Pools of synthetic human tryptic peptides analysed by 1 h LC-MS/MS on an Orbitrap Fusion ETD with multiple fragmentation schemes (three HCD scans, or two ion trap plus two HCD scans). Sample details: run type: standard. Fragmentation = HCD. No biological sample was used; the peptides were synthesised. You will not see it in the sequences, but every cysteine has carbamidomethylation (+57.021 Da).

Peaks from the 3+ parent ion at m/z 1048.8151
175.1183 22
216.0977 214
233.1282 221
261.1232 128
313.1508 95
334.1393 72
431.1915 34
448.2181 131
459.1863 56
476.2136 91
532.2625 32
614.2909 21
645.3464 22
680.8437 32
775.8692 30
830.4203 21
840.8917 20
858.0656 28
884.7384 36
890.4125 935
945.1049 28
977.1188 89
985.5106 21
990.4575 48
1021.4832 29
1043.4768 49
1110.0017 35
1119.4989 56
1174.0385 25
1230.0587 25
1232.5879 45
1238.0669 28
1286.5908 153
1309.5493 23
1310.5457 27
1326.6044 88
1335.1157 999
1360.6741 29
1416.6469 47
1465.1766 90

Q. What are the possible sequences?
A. TNPYPPQQYSSFQMDKLECGQLGNWR (prob. 99%)

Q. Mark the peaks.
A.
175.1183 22 y1
216.0977 214 b2
233.1282 221 internal-PY-CO
261.1232 128 internal-PY
313.1508 95 b3
334.1393 72 n/a
431.1915 34 n/a
448.2181 131 a4
459.1863 56 b4-NH3
476.2136 91 b4
532.2625 32 y4
614.2909 21 internal-PPQQY
645.3464 22 y5
680.8437 32 y11++
775.8692 30 n/a
830.4203 21 y7
840.8917 20 n/a
858.0656 28 n/a
884.7384 36 n/a
890.4125 935 n/a
945.1049 28 n/a
977.1188 89 y24+++
985.5106 21 n/a
990.4575 48 y8
1021.4832 29 n/a
1043.4768 49 n/a
1110.0017 35 y18++
1119.4989 56 y9
1174.0385 25 y19++
1230.0587 25 n/a
1232.5879 45 y10
1238.0669 28 y20++
1286.5908 153 y21++
1309.5493 23 n/a
1310.5457 27 n/a
1326.6044 88 b23-H2O++
1335.1157 999 y22++
1360.6741 29 y11
1416.6469 47 y23++
1465.1766 90 y24++